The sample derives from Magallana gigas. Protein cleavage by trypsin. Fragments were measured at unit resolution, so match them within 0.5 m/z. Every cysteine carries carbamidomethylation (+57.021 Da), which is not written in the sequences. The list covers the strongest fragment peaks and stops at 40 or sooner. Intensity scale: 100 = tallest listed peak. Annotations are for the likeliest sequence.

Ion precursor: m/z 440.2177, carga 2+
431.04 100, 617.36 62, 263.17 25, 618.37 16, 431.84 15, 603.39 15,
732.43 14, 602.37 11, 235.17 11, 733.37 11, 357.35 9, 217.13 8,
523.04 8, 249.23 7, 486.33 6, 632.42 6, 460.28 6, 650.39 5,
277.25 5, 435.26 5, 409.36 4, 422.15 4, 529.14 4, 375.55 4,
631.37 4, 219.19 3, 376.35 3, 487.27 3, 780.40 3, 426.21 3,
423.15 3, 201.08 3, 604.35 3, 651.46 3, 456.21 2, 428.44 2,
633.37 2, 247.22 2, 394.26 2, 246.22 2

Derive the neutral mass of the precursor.
The value is 878.421 Da, the product of (m/z − 1.00728) and 2.

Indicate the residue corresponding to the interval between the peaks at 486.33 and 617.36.
The spacing comes out at 131.03. That corresponds to methionine (M), residue mass 131.04.

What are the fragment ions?
235.17 (a_2), 263.17 (b_2), 357.35 (y_3), 394.26 (b_3), 431.04 (precursor-H2O 2+), 486.33 (y_4), 487.27 (y_4 iso1), 602.37 (b_5-H2O), 617.36 (y_5), 618.37 (y_5 iso1), 732.43 (y_6), 733.37 (b_6)

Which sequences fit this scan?
FDMEPIK, probability 95%

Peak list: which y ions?
y3, y4, y5 and y6.

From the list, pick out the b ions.
b2, b3 and b6.